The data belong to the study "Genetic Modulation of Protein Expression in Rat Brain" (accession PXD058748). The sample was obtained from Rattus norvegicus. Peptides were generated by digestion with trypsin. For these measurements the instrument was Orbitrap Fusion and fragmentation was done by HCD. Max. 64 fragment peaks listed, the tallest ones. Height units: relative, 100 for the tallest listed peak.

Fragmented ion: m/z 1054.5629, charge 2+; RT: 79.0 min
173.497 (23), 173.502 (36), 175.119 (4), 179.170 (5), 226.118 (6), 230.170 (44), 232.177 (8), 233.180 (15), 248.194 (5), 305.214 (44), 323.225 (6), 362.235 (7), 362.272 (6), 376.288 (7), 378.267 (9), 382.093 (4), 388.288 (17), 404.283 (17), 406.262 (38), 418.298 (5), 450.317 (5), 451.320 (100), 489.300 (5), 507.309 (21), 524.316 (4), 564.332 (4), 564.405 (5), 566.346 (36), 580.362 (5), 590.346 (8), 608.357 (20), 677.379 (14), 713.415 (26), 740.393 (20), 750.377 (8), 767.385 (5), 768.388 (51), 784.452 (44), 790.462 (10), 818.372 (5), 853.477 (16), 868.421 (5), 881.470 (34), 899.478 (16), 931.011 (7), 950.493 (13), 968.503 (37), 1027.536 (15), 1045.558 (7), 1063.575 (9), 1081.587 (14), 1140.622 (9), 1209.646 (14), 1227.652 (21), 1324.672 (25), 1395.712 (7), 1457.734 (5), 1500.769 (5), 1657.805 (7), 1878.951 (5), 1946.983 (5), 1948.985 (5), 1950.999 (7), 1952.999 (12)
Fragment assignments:
- 451.320: y(1) +K[TMTpro]
- 566.346: y(2) +D
- 713.415: y(3) +F
- 784.452: y(4) +A
- 899.478: y(5) +D
- 1027.536: y(6) +Q
- 1140.622: y(7) +L
- 1227.652: y(8) +S
- 1500.769: y(10) +C[Carbamidomethyl]I
- 406.262: b(1) +[TMTpro]-T
- 507.309: b(2) +T
- 608.357: b(3) +T
- 768.388: b(4) +C[Carbamidomethyl]
- 881.470: b(5) +I
- 968.503: b(6) +S
- 1081.587: b(7) +L
- 1209.646: b(8) +Q
- 1324.672: b(9) +D
- 1395.712: b(10) +A
- 1657.805: b(12) +FD
- 489.300: b(2)-H2O
- 590.346: b(3)-H2O
- 750.377: b(4)-H2O
- 950.493: b(6)-H2O
- 1063.575: b(7)-H2O
- 378.267: a(1)
- 580.362: a(3)
- 740.393: a(4)
- 853.477: a(5)
- 1045.558: precursor-H2O²⁺
- 305.214: cleaved tag
Proposed peptide: [TMTpro]-TTTC[Carbamidomethyl]ISLQDAFDK[TMTpro] 99%
PTMs: a TMTpro tag on the N-terminus, carbamidomethylation on C4 and a TMTpro tag on K13 | Elemental formula: C79[13C]14H152N18[15N]4O30S | Mass error: -0.2 ppm | Share of listed intensity explained: 68% | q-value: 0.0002 | Source protein: WD repeat-containing protein 7 (Wdr7, Q9ERH3) | Observed mass: 2107.111 Da